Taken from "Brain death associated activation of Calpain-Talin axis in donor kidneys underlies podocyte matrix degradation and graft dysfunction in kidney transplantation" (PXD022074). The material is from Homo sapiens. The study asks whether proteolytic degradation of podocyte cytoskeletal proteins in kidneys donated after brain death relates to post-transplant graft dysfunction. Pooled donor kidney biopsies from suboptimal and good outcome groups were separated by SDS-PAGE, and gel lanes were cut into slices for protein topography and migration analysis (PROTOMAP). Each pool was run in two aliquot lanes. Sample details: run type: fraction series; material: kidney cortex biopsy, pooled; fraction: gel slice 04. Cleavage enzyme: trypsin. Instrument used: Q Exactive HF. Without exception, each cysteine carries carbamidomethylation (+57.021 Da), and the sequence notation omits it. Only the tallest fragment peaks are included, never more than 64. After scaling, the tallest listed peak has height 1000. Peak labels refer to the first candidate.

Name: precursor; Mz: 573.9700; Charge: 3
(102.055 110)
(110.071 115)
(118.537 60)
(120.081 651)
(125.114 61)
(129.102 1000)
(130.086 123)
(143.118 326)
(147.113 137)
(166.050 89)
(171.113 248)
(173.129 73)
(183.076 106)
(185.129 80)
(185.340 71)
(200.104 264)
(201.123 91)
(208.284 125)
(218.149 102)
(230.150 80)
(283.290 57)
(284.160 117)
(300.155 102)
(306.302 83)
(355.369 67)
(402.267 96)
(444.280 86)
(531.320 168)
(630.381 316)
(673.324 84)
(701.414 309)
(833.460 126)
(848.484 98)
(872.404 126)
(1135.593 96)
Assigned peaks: 102.055 immonium E, 120.081 immonium F, 129.102 y1-H2O, 130.086 y1-NH3, 143.118 int(AV-CO), 147.113 y1, 171.113 int(AV), 183.076 b2-NH3, 185.129 int(AL), 200.104 b2, 201.123 y2-NH3, 218.149 y2, 230.150 int(TK), 300.155 int(AVE), 402.267 y4, 531.320 y5, 630.381 y6, 701.414 y7, 848.484 y8, 872.404 b8
Best match: AQTKEQADFAVEALAK, confident, 99%
Mods: none
Matched intensity: 78%
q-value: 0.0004
Residues the ladder does not order: A1-Q2, T3-D8, A13-L14